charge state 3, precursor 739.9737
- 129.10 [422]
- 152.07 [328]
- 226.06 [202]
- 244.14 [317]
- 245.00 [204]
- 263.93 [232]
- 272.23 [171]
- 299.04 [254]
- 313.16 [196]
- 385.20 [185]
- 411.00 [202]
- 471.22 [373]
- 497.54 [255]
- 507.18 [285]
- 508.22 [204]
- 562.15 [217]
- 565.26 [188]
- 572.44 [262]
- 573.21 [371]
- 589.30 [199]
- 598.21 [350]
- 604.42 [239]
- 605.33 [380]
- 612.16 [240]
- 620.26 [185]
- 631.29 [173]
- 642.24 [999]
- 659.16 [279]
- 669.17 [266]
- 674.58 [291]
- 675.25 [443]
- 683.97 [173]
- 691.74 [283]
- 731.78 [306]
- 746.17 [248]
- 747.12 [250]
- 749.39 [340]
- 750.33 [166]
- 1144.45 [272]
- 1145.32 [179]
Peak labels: 244.14 (y2 +PK); 411.00 (y3 +S[Phospho]); 605.33 (y5 +PP); 272.23 (b2 +RD); 471.22 (b4 +AQ); 572.44 (b5 +T); 746.17 (b7 +SS); 226.06 (y2-H2O); 313.16 (y3-H3PO4); 749.39 (y7-H3PO4); 731.78 (y13-H3PO4^2); 642.24 (b6-NH3); 1144.45 (b11-H3PO4); 573.21 (b11-H3PO4^2); 631.29 (a6); 129.10 (a1 or y1-H2O); 497.54 (y9-H3PO4^2 or b9-H2O^2); 507.18 (y5-H3PO4 or b9^2); 659.16 (b6 or b17^3); 750.33 (y7-H3PO4 13C); 1145.32 (b11-H3PO4 13C)
Putative peptide: RDAQTSSVS[Phospho]DDENKPPS[Phospho]PK (prob. 40%); else RDAQTSS[Phospho]VSDDENKPPS[Phospho]PK (prob. 40%); else RDAQTS[Phospho]SVSDDENKPPS[Phospho]PK (prob. 10%)
The site of the modification is ambiguous.
Measured neutral mass: 2216.899 Da

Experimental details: Organism: Mus musculus. Recorded for this sample: material: endothelial cells; extract: phosphopeptide enrichment, TiO2. Recorded on Orbitrap Fusion Lumos. MS2 resolution: low (0.5 m/z tolerance).